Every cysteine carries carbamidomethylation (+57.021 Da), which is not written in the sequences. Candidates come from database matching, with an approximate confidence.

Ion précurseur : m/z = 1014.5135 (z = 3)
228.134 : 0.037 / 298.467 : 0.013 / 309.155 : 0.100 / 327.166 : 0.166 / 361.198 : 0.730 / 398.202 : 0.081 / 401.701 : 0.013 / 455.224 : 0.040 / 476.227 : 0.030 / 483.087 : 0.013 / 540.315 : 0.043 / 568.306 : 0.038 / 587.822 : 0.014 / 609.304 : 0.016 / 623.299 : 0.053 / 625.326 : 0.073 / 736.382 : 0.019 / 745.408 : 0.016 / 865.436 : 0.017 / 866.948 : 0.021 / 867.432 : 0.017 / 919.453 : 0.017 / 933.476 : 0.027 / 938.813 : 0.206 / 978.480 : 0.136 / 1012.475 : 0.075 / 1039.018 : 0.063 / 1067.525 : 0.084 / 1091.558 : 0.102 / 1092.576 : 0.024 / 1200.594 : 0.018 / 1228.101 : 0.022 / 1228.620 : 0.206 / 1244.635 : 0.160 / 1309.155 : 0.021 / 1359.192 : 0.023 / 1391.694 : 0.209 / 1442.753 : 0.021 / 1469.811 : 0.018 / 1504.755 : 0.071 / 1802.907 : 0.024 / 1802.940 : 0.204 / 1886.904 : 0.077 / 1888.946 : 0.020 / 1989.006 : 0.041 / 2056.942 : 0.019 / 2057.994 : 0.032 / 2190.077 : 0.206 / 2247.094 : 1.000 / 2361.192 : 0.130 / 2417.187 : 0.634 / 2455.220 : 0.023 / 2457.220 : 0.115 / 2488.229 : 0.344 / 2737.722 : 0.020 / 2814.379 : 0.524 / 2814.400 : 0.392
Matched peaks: 361.198 y2 +WR | 476.227 y3 +D | 623.299 y4 +F | 736.382 y5 +I | 978.480 y7 +NQ | 1091.558 y8 +L | 1228.620 y9 +H | 1391.694 y10 +Y | 1504.755 y11 +L | 1802.940 y15 | 1989.006 y17 +AD | 2190.077 y20 +GGS | 2247.094 y21 +G | 2417.187 y23 +GL | 2488.229 y24 +A | 1244.635 y24(2+) | 1359.192 y26(2+) +TQ | 2814.400 y27 +P | 228.134 b2 +NI | 625.326 b6 | 2057.994 y18-18 | 1200.594 y23-17(2+) | 309.155 int(PTQ-18) | 327.166 int(PTQ) | 398.202 int(PTQA) | 455.224 int(PTQAG) | 568.306 int(PTQAGL)
Assignment: NIPTQAGLGGGSADAGGLLYHLNQIFDWR
Confidence in the match: secure, 99%
Modifications: none | Mass error: +1.0 ppm | Observed mass: 3040.519 Da | Order not shown by the fragments: N1-I2, T4-Q5, G7-L8, G10-S12, A13-D14, A15-L18, N23-Q24, W28-R29

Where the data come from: Recorded for this sample: organism: Helicobacter pylori. Proteins were proteolysed with trypsin.